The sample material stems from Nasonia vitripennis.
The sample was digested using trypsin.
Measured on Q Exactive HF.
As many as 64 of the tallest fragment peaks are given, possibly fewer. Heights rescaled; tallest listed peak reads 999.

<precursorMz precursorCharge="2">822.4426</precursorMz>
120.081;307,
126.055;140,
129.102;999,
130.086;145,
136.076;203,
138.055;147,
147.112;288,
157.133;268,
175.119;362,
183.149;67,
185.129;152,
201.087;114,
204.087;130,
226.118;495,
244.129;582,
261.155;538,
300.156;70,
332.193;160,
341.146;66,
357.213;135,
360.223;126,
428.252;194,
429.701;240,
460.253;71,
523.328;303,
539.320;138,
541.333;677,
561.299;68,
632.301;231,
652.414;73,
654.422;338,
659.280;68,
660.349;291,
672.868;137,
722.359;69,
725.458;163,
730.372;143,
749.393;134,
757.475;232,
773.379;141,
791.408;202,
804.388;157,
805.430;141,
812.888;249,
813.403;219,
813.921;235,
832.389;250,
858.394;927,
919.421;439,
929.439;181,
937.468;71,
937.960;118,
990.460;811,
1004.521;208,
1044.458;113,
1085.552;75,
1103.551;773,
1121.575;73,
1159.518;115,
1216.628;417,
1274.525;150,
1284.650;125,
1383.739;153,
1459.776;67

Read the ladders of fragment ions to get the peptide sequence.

Charge 2+ and m/z 822.4426 put the neutral mass of the precursor at 1642.871 Da.

y series (read from the C-terminus; start 19.018, water plus a proton):
y1 147.112: +128.094 = K
y2 261.155: +114.043 = N
y3 360.223: +99.068 = V
y5 660.349: +300.126 = perhaps H + Y, or N + W (order unknown)
y7 832.389: +172.040 = perhaps D + G (order unknown)
y8 919.421: +87.032 = S
y9 990.460: +71.039 = A
y10 1103.551: +113.091 = L/I
y11 1216.628: +113.077 = L/I
End of the y ladder to MH+: 427.25 = an open gap

From the N-terminus, the b series, with one proton (1.007) as its origin:
b2 185.129: +184.122 = perhaps A + L/I (order unknown)
b3 300.156: +115.027 = D
b4 428.252: +128.096 = K
b5 541.333: +113.081 = L/I
b6 654.422: +113.089 = L/I
b7 725.458: +71.036 = A
b? 1284.650: +559.192 = an open gap
From the final b ion to the whole peptide (MH+ minus water): 341.22 = an open gap

Together the steps give <gap 184.122>DKLLAS<gap 172.040><gap 300.126>VNK, with each open stretch written as its mass. Leu and Ile weigh the same, so both are written L.

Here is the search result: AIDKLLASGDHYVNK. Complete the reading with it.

Gap 184.122 -> AI (184.121)
Gap 172.040 -> GD (172.048)
Gap 300.126 -> HY (300.122)
Its calculated mass is 1642.868 Da, and the precursor gives 1642.871.

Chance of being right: 99%
Identified fragments:
129.10 → y1-H2O
130.09 → y1-NH3
136.08 → Y immonium
147.11 → y1
157.13 → a2
185.13 → b2
244.13 → y2-NH3
261.16 → y2
300.16 → b3
357.21 → int IDK
360.22 → y3
428.25 → b4
523.33 → b5-H2O
541.33 → b5
561.30 → b11^2
654.42 → b6
660.35 → y5
672.87 → y12^2
725.46 → b7
730.37 → y13^2
749.39 → b14^2
813.92 → prec-NH3^2
832.39 → y7
919.42 → y8
990.46 → y9
1085.55 → y10-H2O
1103.55 → y10
1121.58 → b11
1216.63 → y11
1284.65 → b12
1383.74 → b13
1459.78 → y13